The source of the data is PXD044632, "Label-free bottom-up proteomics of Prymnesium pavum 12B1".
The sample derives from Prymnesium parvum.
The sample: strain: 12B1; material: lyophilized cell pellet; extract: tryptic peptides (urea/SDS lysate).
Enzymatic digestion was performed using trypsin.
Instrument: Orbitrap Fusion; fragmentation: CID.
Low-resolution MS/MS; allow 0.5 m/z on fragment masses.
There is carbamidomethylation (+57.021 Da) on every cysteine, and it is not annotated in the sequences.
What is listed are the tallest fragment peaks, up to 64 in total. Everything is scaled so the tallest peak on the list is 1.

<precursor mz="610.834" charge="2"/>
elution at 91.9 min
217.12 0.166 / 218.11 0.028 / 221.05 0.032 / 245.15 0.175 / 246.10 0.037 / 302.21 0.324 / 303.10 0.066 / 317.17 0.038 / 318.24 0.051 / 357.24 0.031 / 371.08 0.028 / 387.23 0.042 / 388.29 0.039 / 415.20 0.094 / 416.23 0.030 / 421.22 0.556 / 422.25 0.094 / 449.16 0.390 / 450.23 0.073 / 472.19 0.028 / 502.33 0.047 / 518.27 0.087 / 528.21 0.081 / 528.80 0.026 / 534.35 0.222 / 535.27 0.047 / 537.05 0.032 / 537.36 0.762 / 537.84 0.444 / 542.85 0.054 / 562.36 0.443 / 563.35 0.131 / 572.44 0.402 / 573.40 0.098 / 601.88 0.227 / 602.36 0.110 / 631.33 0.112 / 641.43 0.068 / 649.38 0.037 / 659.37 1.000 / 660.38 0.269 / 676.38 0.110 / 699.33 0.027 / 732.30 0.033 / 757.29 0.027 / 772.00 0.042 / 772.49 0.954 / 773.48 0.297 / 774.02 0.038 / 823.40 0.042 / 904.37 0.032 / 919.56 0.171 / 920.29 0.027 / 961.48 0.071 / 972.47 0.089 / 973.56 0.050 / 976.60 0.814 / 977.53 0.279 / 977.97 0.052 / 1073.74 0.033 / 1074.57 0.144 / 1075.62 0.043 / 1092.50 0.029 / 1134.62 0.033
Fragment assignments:
- y3 +GLK, 317.17
- y4 +A, 388.29
- y6 +PS, 572.44
- y7 +S, 659.37
- y8 +L, 772.49
- y9 +F, 919.56
- y10 +G, 976.60
- y11 +P, 1073.74
- y11^2, 537.36
- b2 +FP, 245.15
- b3 +G, 302.21
- b4 +F, 449.16
- b5 +L, 562.36
- b6 +S, 649.38
- b9 +PSA, 904.37
- b10 +G, 961.48
- b11 +L, 1074.57
- y7-H2O, 641.43
- b6-H2O, 631.33
- a2, 217.12
- a4, 421.22
- a5, 534.35
- precursor-H2O^2, 601.88
- b4 iso1, 450.23
- b5 iso1, 563.35
- y6 iso1, 573.40
- y7 iso1, 660.38
- y8 iso1, 773.48
- y10 iso1, 977.53
- b11 iso1, 1075.62
Rank 1: FPGFLSPSAGLK
Confidence: 99%
Modified residues: none
Bonds covered: 10 of 11
Precursor neutral mass: 1219.653 Da
Order not shown by the fragments: P7-S8